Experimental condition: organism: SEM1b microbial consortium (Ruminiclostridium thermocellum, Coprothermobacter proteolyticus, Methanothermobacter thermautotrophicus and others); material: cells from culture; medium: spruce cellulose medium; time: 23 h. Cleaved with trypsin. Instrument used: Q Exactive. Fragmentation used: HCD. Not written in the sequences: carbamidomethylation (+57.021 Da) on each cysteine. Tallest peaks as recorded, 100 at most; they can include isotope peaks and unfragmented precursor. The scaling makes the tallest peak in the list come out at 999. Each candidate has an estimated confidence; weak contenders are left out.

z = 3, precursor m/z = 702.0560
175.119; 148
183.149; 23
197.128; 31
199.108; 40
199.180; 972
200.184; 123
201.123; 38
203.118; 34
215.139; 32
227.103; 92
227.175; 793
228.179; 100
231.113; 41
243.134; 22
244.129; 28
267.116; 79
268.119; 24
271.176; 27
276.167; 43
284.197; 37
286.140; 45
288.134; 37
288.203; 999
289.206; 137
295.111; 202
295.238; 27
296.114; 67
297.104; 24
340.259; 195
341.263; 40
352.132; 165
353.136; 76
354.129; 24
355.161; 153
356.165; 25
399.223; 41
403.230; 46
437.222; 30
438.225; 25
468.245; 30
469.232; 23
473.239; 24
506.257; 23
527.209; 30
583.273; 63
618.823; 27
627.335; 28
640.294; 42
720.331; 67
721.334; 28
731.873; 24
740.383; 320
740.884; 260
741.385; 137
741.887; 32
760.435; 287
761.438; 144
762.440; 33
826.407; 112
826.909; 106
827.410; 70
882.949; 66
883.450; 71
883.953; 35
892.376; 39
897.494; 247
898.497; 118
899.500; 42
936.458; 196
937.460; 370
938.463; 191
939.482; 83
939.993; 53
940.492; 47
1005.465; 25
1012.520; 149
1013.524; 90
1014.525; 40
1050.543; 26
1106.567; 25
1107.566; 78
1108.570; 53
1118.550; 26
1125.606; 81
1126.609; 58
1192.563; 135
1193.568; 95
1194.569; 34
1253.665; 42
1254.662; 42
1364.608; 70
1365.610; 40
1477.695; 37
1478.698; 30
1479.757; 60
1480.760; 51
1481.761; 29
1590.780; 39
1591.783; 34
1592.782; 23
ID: IILIGDPEQIDHPFLDIR, very high, 99%
Modifications: none
Share of listed intensity explained: 70%
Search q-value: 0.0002
Protein: PhoH family protein (Cthe_1304, A3DF07)
Position in protein: 400-417
Protein's organism: Acetivibrio thermocellus
Neutral mass: 2103.146 Da
Peaks accounted for:
288.203: y2
199.180: a2
227.175: b2
740.383: y12++
760.435: y6
740.884: y12++ iso1
897.494: y7
340.259: b3
355.161: int PEQ
1012.520: y8
175.119: y1
761.438: y6 iso1
289.206: y2 iso1
741.385: y12++ iso2
200.184: a2 iso1
898.497: y7 iso1
826.407: y14++
826.909: y14++ iso1
228.179: b2 iso1
227.103: int PE
1013.524: y8 iso1
1125.606: y9
883.450: y15++ iso1
827.410: y14++ iso2
720.331: int PEQIDH
882.949: y15++
583.273: int PEQID
1479.757: y12
1126.609: y9 iso1
1480.760: y12 iso1
403.230: y3
286.140: int IGD
1253.665: y10
1254.662: y10 iso1
899.500: y7 iso2
399.223: int LIGD
199.108: int PE-CO
341.263: b3 iso1
1014.525: y8 iso2
284.197: int LIG
883.953: y15++ iso2
762.440: y6 iso2
741.887: y12++ iso3
468.245: int PEQI
1481.761: y12 iso2
627.335: y10++
721.334: int PEQIDH iso1
271.176: y2-NH3
618.823: y10-NH3++
356.165: int PEQ iso1
731.873: y12-NH3++
473.239: int PFLD